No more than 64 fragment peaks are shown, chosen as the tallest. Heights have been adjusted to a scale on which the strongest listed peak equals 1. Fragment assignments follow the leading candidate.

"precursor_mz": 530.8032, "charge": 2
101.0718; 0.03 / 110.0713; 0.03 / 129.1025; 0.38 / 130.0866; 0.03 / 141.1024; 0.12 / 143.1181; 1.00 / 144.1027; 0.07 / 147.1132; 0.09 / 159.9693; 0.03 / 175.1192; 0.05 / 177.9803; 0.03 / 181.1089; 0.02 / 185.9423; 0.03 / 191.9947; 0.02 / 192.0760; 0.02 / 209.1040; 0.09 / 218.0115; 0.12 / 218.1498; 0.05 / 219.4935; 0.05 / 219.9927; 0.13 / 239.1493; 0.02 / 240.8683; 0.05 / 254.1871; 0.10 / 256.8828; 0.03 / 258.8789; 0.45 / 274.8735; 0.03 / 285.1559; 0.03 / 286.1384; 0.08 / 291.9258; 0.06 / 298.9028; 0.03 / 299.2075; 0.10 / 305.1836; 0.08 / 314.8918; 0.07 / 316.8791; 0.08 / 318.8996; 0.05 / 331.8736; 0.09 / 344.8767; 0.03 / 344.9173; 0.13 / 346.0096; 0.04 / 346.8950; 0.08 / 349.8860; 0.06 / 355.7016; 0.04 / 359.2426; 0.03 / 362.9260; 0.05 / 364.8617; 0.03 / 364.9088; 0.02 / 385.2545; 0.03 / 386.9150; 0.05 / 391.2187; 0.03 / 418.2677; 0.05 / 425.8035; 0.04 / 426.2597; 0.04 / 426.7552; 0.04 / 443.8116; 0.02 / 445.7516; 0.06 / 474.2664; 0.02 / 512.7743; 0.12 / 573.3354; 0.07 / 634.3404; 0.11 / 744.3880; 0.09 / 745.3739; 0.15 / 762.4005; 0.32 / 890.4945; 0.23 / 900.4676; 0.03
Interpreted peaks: y1 = 147.1132; y2 = 218.1498; y3 = 305.1836; y4 = 418.2677; y6 = 634.3404; y7 = 762.4005; y8 = 890.4945; y8(2+) = 445.7516; b2 = 299.2075; y1-18 = 129.1025; y1-17 = 130.0866; y7-18 = 744.3880; y7-17 = 745.3739; a1 = 143.1181; imm. Q = 101.0718
Best match: [Carbamidomethyl]-IKQSELSAK (confidence 0.75)
Measured neutral mass: 1059.592 Da

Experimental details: Taxon: Homo sapiens. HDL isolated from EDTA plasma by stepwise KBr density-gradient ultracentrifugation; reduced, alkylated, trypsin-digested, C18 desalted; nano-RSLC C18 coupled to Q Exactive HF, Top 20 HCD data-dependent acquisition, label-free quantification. Conditions of this sample: material: HDL from plasma; clinical group: hemodialysis, non-diabetic. Proteolysis: trypsin.